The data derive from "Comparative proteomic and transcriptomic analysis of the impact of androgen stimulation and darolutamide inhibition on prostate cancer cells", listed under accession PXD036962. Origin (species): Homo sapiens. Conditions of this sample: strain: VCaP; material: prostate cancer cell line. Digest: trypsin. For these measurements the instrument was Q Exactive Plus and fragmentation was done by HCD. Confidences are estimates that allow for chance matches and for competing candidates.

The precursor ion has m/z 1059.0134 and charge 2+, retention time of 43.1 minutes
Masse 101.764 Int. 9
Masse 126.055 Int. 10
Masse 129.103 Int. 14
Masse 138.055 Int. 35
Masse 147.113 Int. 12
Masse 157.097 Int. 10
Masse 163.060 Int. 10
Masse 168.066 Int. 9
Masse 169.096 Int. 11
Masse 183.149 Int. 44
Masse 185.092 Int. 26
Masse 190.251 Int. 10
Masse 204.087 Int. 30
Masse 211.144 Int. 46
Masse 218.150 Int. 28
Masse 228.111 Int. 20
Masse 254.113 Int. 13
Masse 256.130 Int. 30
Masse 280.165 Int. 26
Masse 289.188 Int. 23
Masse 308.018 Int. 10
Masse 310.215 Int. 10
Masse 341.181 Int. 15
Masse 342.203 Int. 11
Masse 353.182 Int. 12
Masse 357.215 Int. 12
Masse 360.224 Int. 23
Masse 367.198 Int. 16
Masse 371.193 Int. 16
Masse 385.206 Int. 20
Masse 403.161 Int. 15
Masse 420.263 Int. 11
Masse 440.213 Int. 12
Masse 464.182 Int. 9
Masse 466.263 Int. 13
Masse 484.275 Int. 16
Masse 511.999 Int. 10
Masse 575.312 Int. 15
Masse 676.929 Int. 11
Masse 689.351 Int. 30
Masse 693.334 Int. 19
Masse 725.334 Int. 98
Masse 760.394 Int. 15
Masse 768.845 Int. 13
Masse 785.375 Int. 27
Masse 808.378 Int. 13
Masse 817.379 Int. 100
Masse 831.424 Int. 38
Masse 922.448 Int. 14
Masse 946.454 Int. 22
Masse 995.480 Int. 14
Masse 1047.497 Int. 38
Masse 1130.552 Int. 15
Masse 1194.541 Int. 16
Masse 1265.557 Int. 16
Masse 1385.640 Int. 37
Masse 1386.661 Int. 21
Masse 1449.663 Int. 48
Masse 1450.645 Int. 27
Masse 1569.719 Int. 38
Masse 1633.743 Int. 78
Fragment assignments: 817.379 (y17 2+); 725.334 (y15 2+); 1633.743 (y17); 1449.663 (y15); 211.144 (internal-PL); 183.149 (internal-PL-CO); 1047.497 (y11); 831.424 (y9); 689.351 (y7); 256.130 (b3-H2O); 218.150 (y2); 785.375 (y17-CH4SO 2+); 185.092 (internal-SP); 289.188 (y3); 360.224 (y4); 946.454 (y10); 385.206 (internal-SSPL); 693.334 (y15-CH4SO 2+); 1194.541 (y12); 484.275 (b5); 371.193 (b4); 1265.557 (y13); 403.161 (internal-PSAM(+15.99)); 575.312 (y6); 760.394 (y8); 922.448 (y19 2+); 129.103 (y1-H2O); 466.263 (b5-H2O); 808.378 (y17-H2O 2+); 768.845 (y16 2+); 147.113 (y1); 353.182 (b4-H2O); 440.213 (internal-PSPSA); 169.096 (b2-H2O); 157.097 (internal-SP-CO)
Match: VSSPLPSPSAM(+15.99)TDAANSQAAAK, confident
Monoisotopic mass: 2116.0106 Da; Mass error: +0.8 ppm; Matched intensity: 69%; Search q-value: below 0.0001; From protein: Transcriptional repressor p66-beta (GATAD2B, Q8WXI9); Position in protein: 332-353; Taxon: Homo sapiens; Observed mass: 2116.012 Da